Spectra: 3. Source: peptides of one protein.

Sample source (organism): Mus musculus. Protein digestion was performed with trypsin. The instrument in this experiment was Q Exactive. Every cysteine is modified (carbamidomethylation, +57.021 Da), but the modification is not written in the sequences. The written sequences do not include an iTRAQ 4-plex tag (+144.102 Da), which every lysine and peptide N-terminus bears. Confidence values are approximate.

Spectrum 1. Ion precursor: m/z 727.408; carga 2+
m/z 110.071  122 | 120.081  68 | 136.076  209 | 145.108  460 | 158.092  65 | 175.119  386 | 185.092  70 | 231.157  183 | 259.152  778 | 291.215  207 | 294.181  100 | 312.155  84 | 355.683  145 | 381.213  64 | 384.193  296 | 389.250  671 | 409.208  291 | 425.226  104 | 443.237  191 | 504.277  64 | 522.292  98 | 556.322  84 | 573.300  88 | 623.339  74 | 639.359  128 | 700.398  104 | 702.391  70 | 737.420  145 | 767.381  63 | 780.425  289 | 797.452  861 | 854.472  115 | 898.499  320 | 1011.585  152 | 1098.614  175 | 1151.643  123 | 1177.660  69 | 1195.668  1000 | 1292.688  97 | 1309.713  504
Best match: NPSLTPPVN[Deamidated]ITR
Probability: 99%
What each peak is: 175.119 y1 | 389.250 y3 | 504.277 y4 | 700.398 y6 | 797.452 y7 | 898.499 y8 | 1011.585 y9 | 1098.614 y10 | 1195.668 y11 | 259.152 b1 | 443.237 b3 | 556.322 b4 | 158.092 y1-NH3 | 780.425 y7-NH3 | 1177.660 y11-H2O | 425.226 b3-H2O | 639.359 b5-H2O | 231.157 a1 | 185.092 internal-PS | 294.181 internal-PPV | 312.155 internal-PVN[Deamidated] | 409.208 internal-PPVN[Deamidated] | 522.292 internal-PPVN[Deamidated]I | 623.339 internal-PPVN[Deamidated]IT | 145.108 cleaved tag

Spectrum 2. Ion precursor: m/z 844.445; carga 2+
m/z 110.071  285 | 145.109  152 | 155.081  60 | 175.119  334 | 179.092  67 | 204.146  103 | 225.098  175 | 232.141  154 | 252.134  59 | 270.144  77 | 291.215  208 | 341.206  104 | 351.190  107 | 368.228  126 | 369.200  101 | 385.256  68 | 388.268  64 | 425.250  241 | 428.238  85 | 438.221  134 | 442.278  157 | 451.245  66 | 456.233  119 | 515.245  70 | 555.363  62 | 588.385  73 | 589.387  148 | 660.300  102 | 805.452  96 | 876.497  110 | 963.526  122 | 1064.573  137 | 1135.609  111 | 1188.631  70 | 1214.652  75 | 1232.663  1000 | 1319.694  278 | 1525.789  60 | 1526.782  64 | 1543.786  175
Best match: SHSPATSASYIGPIR
Probability: 99%
What each peak is: 175.119 y1 | 385.256 y3 | 442.278 y4 | 555.363 y5 | 805.452 y7 | 876.497 y8 | 963.526 y9 | 1064.573 y10 | 1135.609 y11 | 1232.663 y12 | 1319.694 y13 | 232.141 b1 | 369.200 b2 | 456.233 b3 | 368.228 y3-NH3 | 425.250 y4-NH3 | 1214.652 y12-H2O | 351.190 b2-H2O | 438.221 b3-H2O | 204.146 a1 | 341.206 a2 | 428.238 a3 | 155.081 internal-GP | 225.098 internal-HS | 252.134 internal-PAT-H2O | 270.144 internal-PAT | 515.245 internal-PATSAS | 110.071 imm(H) | 145.109 cleaved tag

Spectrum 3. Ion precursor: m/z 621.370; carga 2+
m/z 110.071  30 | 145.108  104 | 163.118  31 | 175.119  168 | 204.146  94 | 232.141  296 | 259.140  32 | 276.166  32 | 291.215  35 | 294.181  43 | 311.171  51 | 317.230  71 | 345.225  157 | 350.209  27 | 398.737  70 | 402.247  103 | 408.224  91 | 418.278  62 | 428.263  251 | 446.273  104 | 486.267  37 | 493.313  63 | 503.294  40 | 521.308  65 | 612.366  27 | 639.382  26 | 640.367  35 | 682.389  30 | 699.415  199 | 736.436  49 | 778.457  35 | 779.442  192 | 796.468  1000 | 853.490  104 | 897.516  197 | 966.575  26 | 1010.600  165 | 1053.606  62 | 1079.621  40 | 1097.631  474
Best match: SLTPPVNITR
Probability: 99%
What each peak is: 175.119 y1 | 276.166 y2 | 503.294 y4 | 699.415 y6 | 350.209 y6++ | 796.468 y7 | 398.737 y7++ | 897.516 y8 | 1010.600 y9 | 232.141 b1 | 345.225 b2 | 446.273 b3 | 853.490 b7 | 966.575 b8 | 259.140 y2-NH3 | 486.267 y4-NH3 | 682.389 y6-NH3 | 778.457 y7-H2O | 779.442 y7-NH3 | 428.263 b3-H2O | 204.146 a1 | 317.230 a2 | 418.278 a3 | 612.366 precursor-H2O++ | 294.181 internal-PPV | 311.171 internal-PVN | 408.224 internal-PPVN | 521.308 internal-PPVNI | 145.108 cleaved tag

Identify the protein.
Alpha-N-acetylgalactosaminide alpha-2,6-sialyltransferase 2 (St6galnac2, C0J8I2).

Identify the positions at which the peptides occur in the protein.
NPSLTPPVNITR (110-121), SLTPPVNITR (112-121), SHSPATSASYIGPIR (124-138).

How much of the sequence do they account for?
Out of 289 residues, 27; that is 9%.